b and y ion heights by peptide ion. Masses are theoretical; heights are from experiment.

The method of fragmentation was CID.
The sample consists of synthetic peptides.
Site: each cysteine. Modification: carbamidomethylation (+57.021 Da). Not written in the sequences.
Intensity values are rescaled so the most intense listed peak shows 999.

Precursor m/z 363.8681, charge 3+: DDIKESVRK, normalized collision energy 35
1) 147.113 <67> <y1>
2) 231.061 <244> <b2>
3) 245.161 <444> <y4++>
4) 301.145 <67> <b5++>
5) 303.214 <67> <y2>
6) 309.682 <44> <y5++>
7) 344.145 <89> <b3>
8) 373.730 <266> <y6++>
9) 402.282 <44> <y3>
10) 430.272 <999> <y7++>
11) 472.240 <111> <b4>
12) 487.785 <511> <y8++>
13) 489.314 <178> <y4>
14) 601.283 <89> <b5>
15) 618.357 <89> <y5>